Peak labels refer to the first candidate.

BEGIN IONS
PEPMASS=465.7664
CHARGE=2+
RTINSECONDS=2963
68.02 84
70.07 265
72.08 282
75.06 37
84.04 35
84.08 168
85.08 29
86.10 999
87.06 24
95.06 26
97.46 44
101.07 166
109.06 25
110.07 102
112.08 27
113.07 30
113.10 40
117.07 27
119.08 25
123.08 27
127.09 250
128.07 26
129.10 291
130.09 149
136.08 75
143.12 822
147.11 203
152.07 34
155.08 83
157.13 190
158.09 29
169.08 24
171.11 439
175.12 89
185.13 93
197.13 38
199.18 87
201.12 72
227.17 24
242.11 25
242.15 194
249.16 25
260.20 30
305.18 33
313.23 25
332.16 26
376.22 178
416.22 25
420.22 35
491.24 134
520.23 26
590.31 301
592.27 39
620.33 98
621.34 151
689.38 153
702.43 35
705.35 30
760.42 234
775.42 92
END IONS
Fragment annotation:
- y(1) +K, 147.11
- y(3) +GT, 305.18
- y(4) +A, 376.22
- y(5) +D, 491.24
- y(6) +V, 590.31
- y(7) +V, 689.38
- y(8) +A, 760.42
- b(2) +GL, 171.11
- b(3) +A, 242.15
- y(1)-H2O, 129.10
- y(1)-NH3, 130.09
- a(2), 143.12
- int(LA-CO), 157.13
- int(LA), 185.13
- Imm-V, 72.08
- Imm-K-NH3, 84.08
- Imm-L/I, 86.10
Interpretation: GLAVVDAGTK - very high
Mods: none; Elemental formula: C40H71N11O14; Calculated monoisotopic mass: 929.5182 Da; Precursor mass error: +0.1 ppm; Matched intensity: 66%; Bonds covered: 7 of 9; Residues the ladder does not order: G1-L2, G8-T9

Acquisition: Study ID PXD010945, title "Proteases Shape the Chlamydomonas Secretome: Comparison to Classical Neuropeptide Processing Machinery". The origin of the sample is Chlamydomonas reinhardtii. Recorded for this sample: material: soluble secretome of mating gametes; extract: SDS-PAGE gel slice, tryptic digest. For digestion, trypsin was used. Data were collected on Orbitrap Fusion.